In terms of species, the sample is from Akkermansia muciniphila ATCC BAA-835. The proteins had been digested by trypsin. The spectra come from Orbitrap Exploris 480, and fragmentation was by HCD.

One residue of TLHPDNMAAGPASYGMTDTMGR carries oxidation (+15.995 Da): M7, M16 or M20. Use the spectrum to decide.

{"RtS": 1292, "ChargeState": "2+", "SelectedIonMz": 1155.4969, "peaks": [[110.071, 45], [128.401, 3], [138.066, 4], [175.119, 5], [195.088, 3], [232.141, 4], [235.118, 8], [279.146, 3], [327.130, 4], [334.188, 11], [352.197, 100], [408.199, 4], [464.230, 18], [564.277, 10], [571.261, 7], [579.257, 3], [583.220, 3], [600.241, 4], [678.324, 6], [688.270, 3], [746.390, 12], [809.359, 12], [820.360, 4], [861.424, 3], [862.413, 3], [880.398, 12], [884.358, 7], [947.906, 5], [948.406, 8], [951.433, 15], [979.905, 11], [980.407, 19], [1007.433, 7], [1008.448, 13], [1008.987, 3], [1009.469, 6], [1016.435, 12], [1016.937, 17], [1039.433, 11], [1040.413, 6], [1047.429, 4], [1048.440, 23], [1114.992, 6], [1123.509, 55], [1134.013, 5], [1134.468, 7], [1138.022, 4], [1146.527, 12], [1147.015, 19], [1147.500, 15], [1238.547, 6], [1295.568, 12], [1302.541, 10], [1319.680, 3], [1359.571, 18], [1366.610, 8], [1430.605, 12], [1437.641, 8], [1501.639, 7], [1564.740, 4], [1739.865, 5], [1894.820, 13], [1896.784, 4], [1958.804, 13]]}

The site is M16: TLHPDNMAAGPASYGM[+15.9949]TDTMGR. On the basis of y4 at 464.230 and y5 at 579.257, the site that fits is M16, not M20. The assignment to M16 agrees with b9 at 951.433, b10 at 1008.448 and y13 at 1359.571, while the assignment to M7 does not.

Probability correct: 0.99
Marked peaks:
110.071: Imm-H
175.119: y1
232.141: y2
235.118: HP internal
327.130: PDN internal
334.188: b3-H2O
352.197: b3
464.230: y4
564.277: b5
579.257: y5
600.241: PDNMAA internal
678.324: b6
809.359: b7
820.360: y8-CH4SO
880.398: b8
884.358: y8
947.906: y19-CH4SO(2+)
948.406: y19-CH4SO(2+) isotope
951.433: b9
979.905: y19(2+)
980.407: y19(2+) isotope
1008.448: b10
1016.435: y20-CH4SO(2+)
1016.937: y20-CH4SO(2+) isotope
1039.433: y20-H2O(2+)
1047.429: y9
1048.440: y20(2+)
1123.509: parent-CH4SO(2+)
1134.468: y10
1238.547: y12-CH4SO
1295.568: y13-CH4SO
1302.541: y12
1359.571: y13
1366.610: y14-CH4SO
1430.605: y14
1437.641: y15-CH4SO
1501.639: y15
1958.804: y19